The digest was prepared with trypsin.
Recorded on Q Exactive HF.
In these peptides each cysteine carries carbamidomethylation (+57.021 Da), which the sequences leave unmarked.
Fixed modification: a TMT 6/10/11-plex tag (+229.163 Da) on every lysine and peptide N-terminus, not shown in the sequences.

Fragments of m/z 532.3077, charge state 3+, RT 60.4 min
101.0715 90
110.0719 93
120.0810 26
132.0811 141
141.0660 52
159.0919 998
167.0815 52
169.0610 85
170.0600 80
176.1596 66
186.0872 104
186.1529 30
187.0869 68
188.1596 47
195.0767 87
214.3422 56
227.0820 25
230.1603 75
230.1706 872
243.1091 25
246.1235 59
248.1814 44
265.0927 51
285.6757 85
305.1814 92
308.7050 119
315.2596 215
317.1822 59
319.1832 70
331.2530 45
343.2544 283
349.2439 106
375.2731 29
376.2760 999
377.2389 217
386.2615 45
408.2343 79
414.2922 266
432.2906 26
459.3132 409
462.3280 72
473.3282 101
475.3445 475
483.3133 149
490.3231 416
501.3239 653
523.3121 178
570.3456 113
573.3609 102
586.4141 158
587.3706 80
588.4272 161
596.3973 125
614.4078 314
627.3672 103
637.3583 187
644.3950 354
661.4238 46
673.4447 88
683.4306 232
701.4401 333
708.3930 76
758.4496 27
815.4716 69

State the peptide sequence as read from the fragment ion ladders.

The precursor ion at m/z 532.3077 carries charge 3+, so its neutral mass is 1593.901 Da.

Reading the y ions from the C-terminus, with water plus a proton (19.018) as the start:
y1 376.2760: +357.2582 = K(+229.16)
y2 523.3121: +147.0361 = M(+15.99)
y4 708.3930: +185.0809 = a gap that may be A + N, or G + Q (this step gives no order)
From the last y ion to the whole peptide (MH+): 886.52 = residues left unassigned

Stepping through the b ions from the N-terminus, beginning from a proton (1.007):
b1 343.2544: +342.2471 = L/I with the terminal +229.16
b2 414.2922: +71.0378 = A
b3 501.3239: +87.0317 = S
b4 614.4078: +113.0839 = L/I
b5 701.4401: +87.0323 = S

Given the precursor mass, the b ion at 701.4401 and the y ion at 708.3930 break bonds that are 186.08 apart: W

Combined: LASLSW<gap 185.0809>M[Oxidation]K. These steps give only the mass of each gap. L stands for leucine or isoleucine, which have the same mass.

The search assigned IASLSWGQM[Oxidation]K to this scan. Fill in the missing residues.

185.0809 Da is GQ, whose residues add up to 185.080.
The whole peptide comes to 1593.895 Da, against 1593.901 measured.

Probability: 99%
Fragment ions:
101.0715,Imm-Q
159.0919,Imm-W
186.0872,GQ internal
230.1706,whole tag
315.2596,a1
343.2544,b1
376.2760,y1
414.2922,b2
459.3132,y2-CH4SO
473.3282,a3
483.3133,b3-H2O
501.3239,b3
523.3121,y2
586.4141,a4
587.3706,y3-CH4SO
596.3973,b4-H2O
614.4078,b4
644.3950,y4-CH4SO
673.4447,a5
683.4306,b5-H2O
701.4401,b5
708.3930,y4